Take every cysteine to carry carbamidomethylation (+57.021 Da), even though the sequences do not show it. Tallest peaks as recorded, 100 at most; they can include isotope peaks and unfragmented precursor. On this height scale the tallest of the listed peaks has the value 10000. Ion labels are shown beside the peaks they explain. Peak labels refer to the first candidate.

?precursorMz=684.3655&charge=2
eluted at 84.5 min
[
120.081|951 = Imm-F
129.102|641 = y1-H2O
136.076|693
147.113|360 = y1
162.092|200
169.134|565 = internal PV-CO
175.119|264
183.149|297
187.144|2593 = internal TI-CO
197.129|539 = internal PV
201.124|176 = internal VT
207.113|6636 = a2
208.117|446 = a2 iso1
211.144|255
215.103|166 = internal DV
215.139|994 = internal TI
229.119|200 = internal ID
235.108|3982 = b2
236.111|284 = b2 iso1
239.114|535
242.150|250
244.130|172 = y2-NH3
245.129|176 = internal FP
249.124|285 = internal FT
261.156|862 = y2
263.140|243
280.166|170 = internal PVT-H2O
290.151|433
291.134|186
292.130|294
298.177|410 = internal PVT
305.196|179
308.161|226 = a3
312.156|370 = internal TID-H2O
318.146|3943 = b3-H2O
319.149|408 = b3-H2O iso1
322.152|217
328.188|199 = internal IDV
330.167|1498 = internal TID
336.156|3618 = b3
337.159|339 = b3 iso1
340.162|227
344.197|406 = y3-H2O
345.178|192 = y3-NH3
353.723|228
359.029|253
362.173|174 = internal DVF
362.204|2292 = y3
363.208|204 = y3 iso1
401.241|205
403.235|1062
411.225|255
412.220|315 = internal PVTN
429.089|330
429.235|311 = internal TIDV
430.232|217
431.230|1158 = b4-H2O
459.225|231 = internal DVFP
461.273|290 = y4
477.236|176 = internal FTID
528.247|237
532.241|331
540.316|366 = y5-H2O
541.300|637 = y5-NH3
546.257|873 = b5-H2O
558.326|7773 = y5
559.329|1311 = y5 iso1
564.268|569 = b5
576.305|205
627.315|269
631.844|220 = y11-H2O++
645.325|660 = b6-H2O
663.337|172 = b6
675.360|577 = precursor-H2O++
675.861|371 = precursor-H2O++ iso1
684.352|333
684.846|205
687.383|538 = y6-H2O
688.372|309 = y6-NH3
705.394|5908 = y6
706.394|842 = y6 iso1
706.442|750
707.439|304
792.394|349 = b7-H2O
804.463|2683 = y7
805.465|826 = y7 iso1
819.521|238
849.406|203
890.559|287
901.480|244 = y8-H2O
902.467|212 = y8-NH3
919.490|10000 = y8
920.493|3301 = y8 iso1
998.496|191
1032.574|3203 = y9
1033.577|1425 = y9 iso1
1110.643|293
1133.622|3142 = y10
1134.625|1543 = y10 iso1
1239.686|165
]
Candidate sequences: {"SFTIDVFPVTNK": "secure, 99%"}
PTMs: none | Elemental formula: C64H98N14O19 | Calculated mass: 1366.7133 Da | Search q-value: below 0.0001

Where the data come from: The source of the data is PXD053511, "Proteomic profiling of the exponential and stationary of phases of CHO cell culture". Organism(s): Cricetulus griseus. Sample details: strain: CHO-K1GS (non-antibody producing); material: cell pellet; medium: CD FortiCHO with 4 mM L-glutamine; treatment: cycloheximide before harvest; dose: 100 µg/ml for 5 min; time: 96 h (exponential phase). Proteins were digested with trypsin. Instrument: Orbitrap Eclipse (fragmentation by HCD).